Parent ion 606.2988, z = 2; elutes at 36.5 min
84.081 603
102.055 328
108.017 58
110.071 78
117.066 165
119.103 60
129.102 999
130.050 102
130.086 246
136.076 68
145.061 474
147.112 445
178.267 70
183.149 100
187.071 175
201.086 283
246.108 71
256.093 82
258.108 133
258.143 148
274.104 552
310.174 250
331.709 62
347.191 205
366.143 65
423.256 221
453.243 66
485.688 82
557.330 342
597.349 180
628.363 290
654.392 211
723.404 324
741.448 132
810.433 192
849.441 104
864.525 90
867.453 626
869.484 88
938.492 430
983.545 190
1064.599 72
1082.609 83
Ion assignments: 84.081: imm K-NH3, 102.055: imm E, 117.066: a(2), 129.102: y(1)-H2O, 130.086: y(1)-NH3, 136.076: imm Y, 145.061: b(2), 147.112: y(1), 187.071: internal GE, 201.086: internal EA, 246.108: a(3), 256.093: b(3)-H2O, 258.108: internal GEA, 274.104: b(3), 310.174: y(2), 423.256: y(3), 723.404: y(7), 810.433: y(8), 849.441: y(9)-H2O, 867.453: y(9), 938.492: y(10)
Sequences that fit: {"SGEAGSGSGVIYK": 0.99}
Modified residues: none
Formula: C51H82N14O20
Calculated mass: 1210.5830 Da
Precursor error: +0.1 ppm
Matched intensity: 71%
Stretches of unproven order: S1-G2, G7-V10
Looks chimeric with: KVNQLAPIAEK [z=2] - 347.191: y(3), 557.330: y(5), 628.363: y(6), 654.392: b(6), 741.448: y(7), 864.525: b(8), 983.545: y(9), 1064.599: b(10)

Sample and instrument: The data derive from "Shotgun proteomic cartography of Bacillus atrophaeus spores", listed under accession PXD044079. The sample derives from Bacillus atrophaeus ATCC 9372. The sample: strain: ATCC 9372; material: spores; extract: SDS-PAGE single band, trypsin digest. Enzyme used for proteolysis: trypsin. Acquisition was done on Q Exactive HF.